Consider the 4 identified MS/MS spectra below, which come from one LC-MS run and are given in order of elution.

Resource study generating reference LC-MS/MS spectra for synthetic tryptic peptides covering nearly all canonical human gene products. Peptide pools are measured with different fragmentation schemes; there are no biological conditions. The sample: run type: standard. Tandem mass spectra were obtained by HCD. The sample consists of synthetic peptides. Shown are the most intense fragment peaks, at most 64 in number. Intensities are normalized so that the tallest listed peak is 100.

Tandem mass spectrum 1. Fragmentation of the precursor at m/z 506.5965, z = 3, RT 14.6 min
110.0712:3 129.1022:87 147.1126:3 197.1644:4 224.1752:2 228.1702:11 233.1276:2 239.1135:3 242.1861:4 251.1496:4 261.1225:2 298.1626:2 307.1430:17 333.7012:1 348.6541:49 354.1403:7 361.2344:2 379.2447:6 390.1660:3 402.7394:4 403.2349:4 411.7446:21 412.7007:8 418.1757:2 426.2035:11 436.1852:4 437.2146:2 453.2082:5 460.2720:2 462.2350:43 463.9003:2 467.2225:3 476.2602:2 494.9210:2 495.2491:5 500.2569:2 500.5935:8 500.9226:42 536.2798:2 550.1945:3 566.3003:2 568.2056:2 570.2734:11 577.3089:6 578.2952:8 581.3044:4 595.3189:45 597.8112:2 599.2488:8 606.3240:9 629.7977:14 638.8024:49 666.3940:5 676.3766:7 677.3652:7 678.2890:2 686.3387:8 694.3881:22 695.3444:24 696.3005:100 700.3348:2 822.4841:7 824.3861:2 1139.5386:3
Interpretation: KIHTDVKPYEC[+57.0215]K
Match probability: 0.99
Next best: none close
Chemical formula: C67H108N18O20S; Intensity explained: 96%; Measured neutral mass: 1516.768 Da
Fragment assignments: {"immonium H": 110.0712, "y1-H2O": 129.1022, "y1": 147.1126, "b2-H2O": 224.1752, "int VK": 228.1702, "int PY-CO": 233.1276, "int HT": 239.1135, "b2": 242.1861, "int IH": 251.1496, "int PY": 261.1225, "b5^2": 298.1626, "y2": 307.1430, "y5^2": 348.6541, "int HTD": 354.1403, "b3-H2O": 361.2344, "b3": 379.2447, "int PYE": 390.1660, "b7-H2O^2": 402.7394, "b7-NH3^2": 403.2349, "b7^2": 411.7446, "y6^2": 412.7007, "y3-H2O": 418.1757, "y10^3": 426.2035, "y3": 436.1852, "int HTDV": 453.2082, "b8^2": 460.2720, "y7^2": 462.2350, "y11^3": 463.9003, "int IHTD": 467.2225, "precursor-H2O^3": 500.5935, "precursor-NH3^3": 500.9226, "int PYEC[+57.0215]": 550.1945, "y9^2": 570.2734, "b5-H2O": 577.3089, "b5-NH3": 578.2952, "b5": 595.3189, "b10-NH3^2": 597.8112, "y4": 599.2488, "b10^2": 606.3240, "y10-H2O^2": 629.7977, "y10^2": 638.8024, "a6": 666.3940, "b6-H2O": 676.3766, "b6-NH3": 677.3652, "y5-H2O": 678.2890, "b11^2": 686.3387, "b6": 694.3881, "y11^2": 695.3444, "y5": 696.3005, "b7": 822.4841, "y9": 1139.5386}

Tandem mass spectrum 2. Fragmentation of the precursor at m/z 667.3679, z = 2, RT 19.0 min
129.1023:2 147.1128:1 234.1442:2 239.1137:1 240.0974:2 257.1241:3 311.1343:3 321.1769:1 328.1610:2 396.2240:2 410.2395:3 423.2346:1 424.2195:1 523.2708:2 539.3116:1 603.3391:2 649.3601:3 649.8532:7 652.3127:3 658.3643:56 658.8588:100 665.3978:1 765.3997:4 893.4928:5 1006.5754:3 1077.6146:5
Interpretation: QQAIKIETTSSK
Match probability: 0.99
Next best: none close
Chemical formula: C56H100N16O21; Intensity explained: 93%; Measured neutral mass: 1332.721 Da
Fragment assignments: {"y1-H2O": 129.1023, "y1": 147.1128, "y2": 234.1442, "b2-H2O": 239.1137, "b2-NH3": 240.0974, "b2": 257.1241, "b3-NH3": 311.1343, "y3": 321.1769, "b3": 328.1610, "b4-H2O": 423.2346, "b4-NH3": 424.2195, "y5": 523.2708, "y10^2": 539.3116, "y11^2": 603.3391, "y6": 652.3127, "precursor-H2O^2": 658.3643, "precursor-NH3^2": 658.8588, "b6-NH3": 665.3978, "y7": 765.3997, "y8": 893.4928, "y9": 1006.5754, "y10": 1077.6146}

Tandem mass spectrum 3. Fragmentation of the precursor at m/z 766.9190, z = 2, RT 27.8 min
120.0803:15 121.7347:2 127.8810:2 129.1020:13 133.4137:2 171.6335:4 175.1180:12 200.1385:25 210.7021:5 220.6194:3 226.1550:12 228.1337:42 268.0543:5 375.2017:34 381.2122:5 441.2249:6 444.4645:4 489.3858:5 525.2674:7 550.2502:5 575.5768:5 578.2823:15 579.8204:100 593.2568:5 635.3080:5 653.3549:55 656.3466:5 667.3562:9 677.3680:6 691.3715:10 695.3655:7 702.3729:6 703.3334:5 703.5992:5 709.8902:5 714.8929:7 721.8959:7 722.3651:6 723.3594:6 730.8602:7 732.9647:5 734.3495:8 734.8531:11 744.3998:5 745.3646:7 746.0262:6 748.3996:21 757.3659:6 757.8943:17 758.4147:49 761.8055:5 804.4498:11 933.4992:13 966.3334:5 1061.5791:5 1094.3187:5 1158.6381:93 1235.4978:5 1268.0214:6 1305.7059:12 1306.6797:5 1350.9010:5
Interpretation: NLFPKEILHHER
Match probability: 0.99
Next best: none close
Chemical formula: C70H109N21O18; Intensity explained: 65%; Measured neutral mass: 1531.823 Da
Fragment assignments: {"immonium F": 120.0803, "y1": 175.1180, "a2": 200.1385, "int PK": 226.1550, "b2": 228.1337, "b3": 375.2017, "y3": 441.2249, "y4": 578.2823, "y9^2": 579.8204, "y10^2": 653.3549, "y5": 691.3715, "y11^2": 709.8902, "precursor-NH3^2": 758.4147, "y6": 804.4498, "y7": 933.4992, "y8": 1061.5791, "y9": 1158.6381, "y10": 1305.7059}

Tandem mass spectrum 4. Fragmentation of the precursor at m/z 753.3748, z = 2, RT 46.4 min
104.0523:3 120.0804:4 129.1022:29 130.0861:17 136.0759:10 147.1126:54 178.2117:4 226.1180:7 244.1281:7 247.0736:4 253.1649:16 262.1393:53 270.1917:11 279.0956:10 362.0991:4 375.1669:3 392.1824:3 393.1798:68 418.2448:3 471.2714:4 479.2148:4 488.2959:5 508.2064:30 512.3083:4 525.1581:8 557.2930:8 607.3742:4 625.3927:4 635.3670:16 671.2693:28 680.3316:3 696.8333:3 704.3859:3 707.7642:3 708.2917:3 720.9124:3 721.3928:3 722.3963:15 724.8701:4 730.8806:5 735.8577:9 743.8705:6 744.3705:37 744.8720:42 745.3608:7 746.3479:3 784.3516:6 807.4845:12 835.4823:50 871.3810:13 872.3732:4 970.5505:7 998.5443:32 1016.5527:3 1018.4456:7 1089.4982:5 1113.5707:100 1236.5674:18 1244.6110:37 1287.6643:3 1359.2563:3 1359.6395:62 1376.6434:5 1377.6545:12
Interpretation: LRFAFSIYDMDK
Match probability: 0.99
Next best: none close
Chemical formula: C70H104N16O19S; Intensity explained: 89%; Measured neutral mass: 1504.735 Da
Fragment assignments: {"immonium M": 104.0523, "immonium F": 120.0804, "y1-H2O": 129.1022, "y1-NH3": 130.0861, "immonium Y": 136.0759, "y1": 147.1126, "y2-H2O": 244.1281, "int DM": 247.0736, "b2-NH3": 253.1649, "y2": 262.1393, "b2": 270.1917, "int YD": 279.0956, "int DMD": 362.0991, "y3-H2O": 375.1669, "int IYD": 392.1824, "y3": 393.1798, "b7^2": 418.2448, "b4-NH3": 471.2714, "int SIYD": 479.2148, "b4": 488.2959, "y4": 508.2064, "b9^2": 557.2930, "a5": 607.3742, "b5": 635.3670, "y5": 671.2693, "y11^2": 696.8333, "b6-H2O": 704.3859, "b6": 722.3963, "precursor-H2O^2": 744.3705, "precursor-H2O^2 iso1": 744.8720, "y6": 784.3516, "a7": 807.4845, "b7": 835.4823, "y7": 871.3810, "a8": 970.5505, "b8": 998.5443, "y8": 1018.4456, "y9": 1089.4982, "b9": 1113.5707, "y10": 1236.5674, "b10": 1244.6110, "b11": 1359.6395}